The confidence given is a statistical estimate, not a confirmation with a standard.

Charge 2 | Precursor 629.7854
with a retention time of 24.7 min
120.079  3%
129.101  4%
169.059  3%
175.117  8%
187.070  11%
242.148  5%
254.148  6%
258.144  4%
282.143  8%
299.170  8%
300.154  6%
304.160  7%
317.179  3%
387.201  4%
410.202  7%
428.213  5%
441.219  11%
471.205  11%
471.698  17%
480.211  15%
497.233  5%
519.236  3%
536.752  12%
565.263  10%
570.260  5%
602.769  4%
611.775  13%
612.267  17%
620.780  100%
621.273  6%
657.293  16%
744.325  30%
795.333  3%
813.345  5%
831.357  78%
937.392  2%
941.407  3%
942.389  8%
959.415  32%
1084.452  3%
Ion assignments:
175.117  y1 +R
304.160  y2 +E
441.219  y3 +H
570.260  y4 +E
657.293  y5 +S
744.325  y6 +S
831.357  y7 +S
959.415  y8 +Q
480.211  y8(2+)
536.752  y9(2+) +L
565.263  y10(2+) +G
187.070  b2 +EG
300.154  b3 +L
428.213  b4 +Q
1084.452  b10
813.345  y7-H2O
941.407  y8-H2O
942.389  y8-NH3
471.205  y8-H2O(2+)
471.698  y8-NH3(2+)
169.059  b2-H2O
282.143  b3-H2O
410.202  b4-H2O
497.233  b5-H2O
937.392  b9-H2O
620.780  p-H2O(2+)
621.273  p-NH3(2+)
242.148  internal LQ
299.170  internal GLQ
Peptide call: EGLQSSSEHER
Confidence: 0.99
Cleavages seen: 10 of 10
Termini: one end was not made by the enzyme
Order not fixed by the main ion series: none

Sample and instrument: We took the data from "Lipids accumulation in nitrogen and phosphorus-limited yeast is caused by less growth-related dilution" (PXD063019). Species in the dataset: Yarrowia lipolytica and Rhodotorula toruloides. The sample: strain: IFO0880; material: cells; method: label-free data-dependent acquisition, Orbitrap Fusion Lumos. The peptides result from digestion with trypsin. How were the ions fragmented? By HCD.